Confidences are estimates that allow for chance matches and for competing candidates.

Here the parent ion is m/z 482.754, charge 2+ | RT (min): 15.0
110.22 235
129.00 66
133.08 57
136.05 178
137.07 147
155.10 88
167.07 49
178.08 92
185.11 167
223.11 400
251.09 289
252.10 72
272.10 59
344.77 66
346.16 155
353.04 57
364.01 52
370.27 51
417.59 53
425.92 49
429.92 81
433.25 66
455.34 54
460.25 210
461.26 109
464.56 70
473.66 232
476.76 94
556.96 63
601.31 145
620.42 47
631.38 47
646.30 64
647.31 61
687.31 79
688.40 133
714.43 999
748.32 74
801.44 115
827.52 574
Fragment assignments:
  185.11 y1
  601.31 y4
  714.43 y5
  827.52 y6
  251.09 b2
  620.42 b5
  167.07 y1-H2O
  455.34 y3-H2O
  346.16 b3-H2O
  223.11 a2
  473.66 parent-H2O²⁺
Sequence: HLLQQC[Carbamidomethyl]R[Label:13C(6)15N(4)] [near certain]
Molecular formula: C33[13C]6H67N11[15N]4O11S; Calculated monoisotopic mass: 963.4948 Da; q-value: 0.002; Taxon: Homo sapiens

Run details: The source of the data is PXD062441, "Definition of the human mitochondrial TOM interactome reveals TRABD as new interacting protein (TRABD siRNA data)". Sample species: Homo sapiens. Experimental condition: strain: HEK293 Flp-In T-REx; material: whole cell lysate; medium: SILAC DMEM high glucose with 10% dialyzed FBS; time: 72 h after siRNA transfection; silac mix: TRABD siRNA versus non-targeting siRNA. The peptides result from digestion with trypsin. Tandem mass spectra were obtained on Orbitrap Ascend by means of HCD fragmentation. Fragment m/z values are accurate only to about 0.5.